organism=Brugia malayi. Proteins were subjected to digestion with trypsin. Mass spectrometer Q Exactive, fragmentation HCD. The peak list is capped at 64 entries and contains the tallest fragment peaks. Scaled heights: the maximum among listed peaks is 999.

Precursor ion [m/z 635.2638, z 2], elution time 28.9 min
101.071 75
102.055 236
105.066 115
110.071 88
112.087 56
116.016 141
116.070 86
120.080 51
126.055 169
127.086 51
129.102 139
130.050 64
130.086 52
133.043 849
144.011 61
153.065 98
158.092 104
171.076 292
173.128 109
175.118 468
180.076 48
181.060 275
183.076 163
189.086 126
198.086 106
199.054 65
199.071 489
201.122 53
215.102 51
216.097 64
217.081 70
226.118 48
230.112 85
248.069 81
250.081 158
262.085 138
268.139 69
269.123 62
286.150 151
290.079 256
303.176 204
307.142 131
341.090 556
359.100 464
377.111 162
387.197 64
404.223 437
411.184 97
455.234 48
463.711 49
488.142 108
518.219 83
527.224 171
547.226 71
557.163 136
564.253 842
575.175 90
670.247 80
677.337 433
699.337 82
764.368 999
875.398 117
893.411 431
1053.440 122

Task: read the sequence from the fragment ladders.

The neutral mass of the precursor (m/z 635.2638, 2+) is 1268.513 Da.

y ladder as read from the C-terminus, with water plus a proton (19.018) as the base:
y1 175.118: +156.100 = R
y2 303.176: +128.058 = Q
y3 404.223: +101.047 = T
y4 564.253: +160.030 = C(+57.02)
y5 677.337: +113.084 = L/I
y6 764.368: +87.031 = S
y7 893.411: +129.043 = E
y8 1053.440: +160.029 = C(+57.02)
Final y -> MH+: 216.08 = a gap consistent with D + T, or E + S

We read the b series from the N-terminus, starting from a proton (1.007):
b2 217.081: +216.074 = a gap consistent with D + T, or E + S
b3 377.111: +160.030 = C(+57.02)

These singly charged ions give only part of the sequence: [216.074 Da]C(cam)ESLC(cam)TQR. Any L could be I.

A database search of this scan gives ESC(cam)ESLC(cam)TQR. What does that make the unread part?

216.074 Da is ES, whose residues add up to 216.075.
Its calculated mass is 1268.513 Da, and the precursor gives 1268.513.

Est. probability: 0.99
Fragment matches:
| m/z | ion |
|---|---|
| 764.37 | y6 |
| 133.04 | imm(C(cam)) |
| 564.25 | y4 |
| 199.07 | b2-H2O |
| 175.12 | y1 |
| 359.10 | b3-H2O |
| 404.22 | y3 |
| 677.34 | y5 |
| 893.41 | y7 |
| 290.08 | int(C(cam)E) |
| 102.06 | a1 |
| 303.18 | y2 |
| 527.22 | y8 2+ |
| 377.11 | b3 |
| 286.15 | y2-NH3 |
| 262.09 | int(C(cam)T) |
| 189.09 | a2 |
| 1053.44 | y8 |
| 875.40 | y7-H2O |
| 173.13 | int(SL-CO) |
| 488.14 | b4-H2O |
| 158.09 | y1-NH3 |
| 575.18 | b5-H2O |
| 230.11 | int(TQ) |
| 518.22 | y8-H2O 2+ |
| 248.07 | int(SC(cam)) |
| 101.07 | imm(Q) |
| 547.23 | y4-NH3 |
| 217.08 | b2 |
| 387.20 | y3-NH3 |
| 112.09 | imm(R-NH3) |
| 201.12 | int(SL) |